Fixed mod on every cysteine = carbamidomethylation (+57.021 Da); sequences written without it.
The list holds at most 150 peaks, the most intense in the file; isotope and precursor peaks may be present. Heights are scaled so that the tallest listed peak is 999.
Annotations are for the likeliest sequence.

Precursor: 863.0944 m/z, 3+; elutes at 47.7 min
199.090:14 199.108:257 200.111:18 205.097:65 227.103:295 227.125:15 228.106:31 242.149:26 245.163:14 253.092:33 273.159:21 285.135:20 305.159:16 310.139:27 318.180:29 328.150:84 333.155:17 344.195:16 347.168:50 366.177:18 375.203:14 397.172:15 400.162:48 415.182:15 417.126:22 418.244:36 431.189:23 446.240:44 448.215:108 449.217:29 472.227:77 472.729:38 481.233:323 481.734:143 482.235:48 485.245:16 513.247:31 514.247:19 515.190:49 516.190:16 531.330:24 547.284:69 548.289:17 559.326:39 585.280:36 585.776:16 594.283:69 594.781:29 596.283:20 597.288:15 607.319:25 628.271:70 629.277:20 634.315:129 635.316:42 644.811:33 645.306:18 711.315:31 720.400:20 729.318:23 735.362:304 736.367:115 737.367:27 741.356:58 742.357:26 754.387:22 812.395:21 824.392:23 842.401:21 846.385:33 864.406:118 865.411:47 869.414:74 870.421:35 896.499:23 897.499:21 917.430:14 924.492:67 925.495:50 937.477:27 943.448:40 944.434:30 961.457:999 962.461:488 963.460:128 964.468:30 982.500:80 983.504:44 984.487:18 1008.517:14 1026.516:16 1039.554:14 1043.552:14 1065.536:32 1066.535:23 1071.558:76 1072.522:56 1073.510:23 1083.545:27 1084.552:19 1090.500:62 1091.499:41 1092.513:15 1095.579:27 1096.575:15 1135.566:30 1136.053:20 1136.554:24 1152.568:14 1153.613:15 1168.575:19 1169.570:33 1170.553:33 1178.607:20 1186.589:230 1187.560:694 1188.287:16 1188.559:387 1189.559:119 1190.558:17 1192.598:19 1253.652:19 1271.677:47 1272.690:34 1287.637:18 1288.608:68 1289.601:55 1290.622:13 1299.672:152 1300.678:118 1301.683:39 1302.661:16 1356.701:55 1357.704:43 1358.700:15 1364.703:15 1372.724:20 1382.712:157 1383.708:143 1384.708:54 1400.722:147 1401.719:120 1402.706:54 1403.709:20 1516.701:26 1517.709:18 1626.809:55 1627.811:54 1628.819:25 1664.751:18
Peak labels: y3+ at 347.168; y4+ at 448.215; y5+ at 547.284; y6+ at 634.315; y7+ at 735.362; y9+ at 961.457; y9++ at 481.233; y10+ at 1090.500; y11+ at 1187.560; y11++ at 594.283; y12+ at 1288.608; y12++ at 644.811; y14+ at 1516.701; b2+ at 205.097; b3+ at 318.180; b4+ at 375.203; b5+ at 446.240; b6+ at 559.326; b9+ at 924.492; b10+ at 1071.558; b11+ at 1186.589; b12+ at 1299.672; b13+ at 1400.722; b15+ at 1626.809; y4-NH3+ at 431.189; y8-H2O+ at 846.385; y9-H2O+ at 943.448; y9-NH3+ at 944.434; y9-H2O++ at 472.227; y11-H2O++ at 585.280; b11-H2O+ at 1168.575; b13-H2O+ at 1382.712; a5+ at 418.244; a6+ at 531.330; a9+ at 896.499; a12+ at 1271.677; a13+ at 1372.724; internal-TP at 199.108; internal-PE at 227.103; internal-LGA at 242.149; internal-DH at 253.092; internal-HF at 285.135; internal-TPE-H2O at 310.139; internal-TPE at 328.150; internal-LDH at 366.177; internal-DHF at 400.162; internal-PETS at 415.182; internal-LDHF at 513.247; internal-PETSV at 514.247; internal-DHFD at 515.190; internal-TP isotope at 200.111; internal-PE isotope at 228.106; y4+ isotope at 449.217; y9-H2O++ isotope at 472.729; y9++ isotope at 481.734; y9++ 2nd isotope at 482.235; internal-DHFD isotope at 516.190; y5+ isotope at 548.289; y11-H2O++ isotope at 585.776; y11++ isotope at 594.781; y6+ isotope at 635.316; y7+ isotope at 736.367; y7+ 2nd isotope at 737.367; a9+ isotope at 897.499; b9+ isotope at 925.495; y9+ isotope at 962.461; y9+ 2nd isotope at 963.460; y9+ 3rd isotope at 964.468; y10+ isotope at 1091.499; y11+ isotope at 1188.559; y11+ 2nd isotope at 1189.559; y11+ 3rd isotope at 1190.558; a12+ isotope at 1272.690; y12+ isotope at 1289.601; b12+ isotope at 1300.678; b12+ 2nd isotope at 1301.683; b13-H2O+ isotope at 1383.708; b13-H2O+ 2nd isotope at 1384.708; b13+ isotope at 1401.719; y14+ isotope at 1517.709; b15+ isotope at 1627.811; b15+ 2nd isotope at 1628.819
ID: GFLGALLDHFDITPEPETSVTGDR - high
Modified residues: none | Elemental formula: C115H175N29O39 | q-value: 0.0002 | Stretches of unproven order: G1-F2, L7-H9, P16-E17, G22-R24

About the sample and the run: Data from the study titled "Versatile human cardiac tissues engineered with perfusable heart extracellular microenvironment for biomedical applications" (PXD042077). Species of origin: Sus scrofa domesticus. Experimental condition: material: decellularized heart extracellular matrix hydrogel. The proteins underwent trypsin digestion. Data were collected with HCD fragmentation on Q Exactive HF.